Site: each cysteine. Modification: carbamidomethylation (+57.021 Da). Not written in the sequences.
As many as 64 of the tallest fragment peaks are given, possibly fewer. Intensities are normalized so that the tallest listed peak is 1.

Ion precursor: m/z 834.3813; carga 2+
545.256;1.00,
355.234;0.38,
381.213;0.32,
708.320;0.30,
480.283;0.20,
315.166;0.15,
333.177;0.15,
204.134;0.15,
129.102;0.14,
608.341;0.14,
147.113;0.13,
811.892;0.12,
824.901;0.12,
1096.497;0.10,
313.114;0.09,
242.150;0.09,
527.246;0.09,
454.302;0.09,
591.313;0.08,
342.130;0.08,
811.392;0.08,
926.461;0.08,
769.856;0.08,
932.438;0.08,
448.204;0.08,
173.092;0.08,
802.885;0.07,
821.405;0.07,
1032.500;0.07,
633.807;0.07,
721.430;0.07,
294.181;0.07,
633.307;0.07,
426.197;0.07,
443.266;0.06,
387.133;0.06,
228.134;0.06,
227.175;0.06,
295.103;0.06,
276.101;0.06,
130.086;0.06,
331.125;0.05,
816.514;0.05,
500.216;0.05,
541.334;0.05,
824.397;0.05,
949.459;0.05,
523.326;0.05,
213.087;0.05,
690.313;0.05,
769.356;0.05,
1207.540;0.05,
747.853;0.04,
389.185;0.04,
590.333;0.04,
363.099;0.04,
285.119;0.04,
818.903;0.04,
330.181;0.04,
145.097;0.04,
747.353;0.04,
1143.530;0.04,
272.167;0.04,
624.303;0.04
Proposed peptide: GDGTLQM[Oxidation]QLYPDEGK (confident)
Elemental formula: C70H110N18O27S; Precursor mass error: -1.7 ppm; Intensity explained: 50%; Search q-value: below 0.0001; Order taken from the database: G1-T4, L5-Q6
Fragment assignments:
ion	m/z
y1	147.113
y2	204.134
y3	333.177
y4	448.204
y5	545.256
y6	708.320
y7	821.405
y8	949.459
y9	1096.497
b4	331.125
y1-H2O	129.102
y1-NH3	130.086
y3-H2O	315.166
y5-H2O	527.246
y6-H2O	690.313
y8-NH3	932.438
y9-CH4SO	1032.500
y10-NH3	1207.540
b4-H2O	313.114
b5-H2O	426.197
int. PD	213.087
int. LQ	242.150
int. QM[Oxidation]	276.101
int. PDE	342.130
int. LQM[Oxidation]	389.185

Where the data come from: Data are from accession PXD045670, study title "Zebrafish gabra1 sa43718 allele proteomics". The specimen is from Danio rerio. Recorded for this sample: material: whole brain homogenate. Protein digestion was performed with trypsin. Measurements were performed with Q Exactive as the instrument.